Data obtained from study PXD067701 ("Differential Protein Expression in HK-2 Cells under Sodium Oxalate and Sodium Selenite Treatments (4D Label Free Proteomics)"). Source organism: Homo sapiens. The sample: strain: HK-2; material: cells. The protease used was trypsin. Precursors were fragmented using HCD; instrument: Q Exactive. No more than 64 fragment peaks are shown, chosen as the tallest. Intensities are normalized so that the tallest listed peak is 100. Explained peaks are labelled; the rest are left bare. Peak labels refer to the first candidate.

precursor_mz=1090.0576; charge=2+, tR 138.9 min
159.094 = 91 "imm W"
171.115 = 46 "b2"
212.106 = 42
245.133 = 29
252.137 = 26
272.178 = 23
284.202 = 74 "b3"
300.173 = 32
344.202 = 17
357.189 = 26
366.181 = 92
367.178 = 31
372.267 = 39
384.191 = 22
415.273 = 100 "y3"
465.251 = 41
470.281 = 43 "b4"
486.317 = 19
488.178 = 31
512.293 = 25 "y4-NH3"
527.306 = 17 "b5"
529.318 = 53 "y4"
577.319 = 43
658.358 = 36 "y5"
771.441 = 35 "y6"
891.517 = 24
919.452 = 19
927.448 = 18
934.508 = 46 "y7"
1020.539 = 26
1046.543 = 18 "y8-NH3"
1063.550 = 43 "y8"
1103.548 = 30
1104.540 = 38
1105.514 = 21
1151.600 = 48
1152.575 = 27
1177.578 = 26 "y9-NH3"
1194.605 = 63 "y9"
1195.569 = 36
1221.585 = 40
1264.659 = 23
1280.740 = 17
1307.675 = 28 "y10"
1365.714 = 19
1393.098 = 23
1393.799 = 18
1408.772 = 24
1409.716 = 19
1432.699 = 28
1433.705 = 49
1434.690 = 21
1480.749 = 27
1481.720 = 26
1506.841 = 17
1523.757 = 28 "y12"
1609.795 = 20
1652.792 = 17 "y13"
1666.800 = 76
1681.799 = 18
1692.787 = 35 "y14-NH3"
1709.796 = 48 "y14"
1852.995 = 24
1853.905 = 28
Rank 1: GIIWGEDTLMEYLENPK[Carbamyl]K - probable, 85%; or GIIWGEDTLMEYLENPKK[Carbamyl] - outside chance, 5%
These differ only in where the modification sits.
PTMs: carbamylation on K17 | Calculated monoisotopic mass: 2178.0667 Da | Matched intensity: 40% | Cleavages seen: 13 of 17 | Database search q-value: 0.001 | Protein: Cytochrome c (CYCS, P99999) | Stretches of unproven order: G1-I2, D7-T8, P16-K18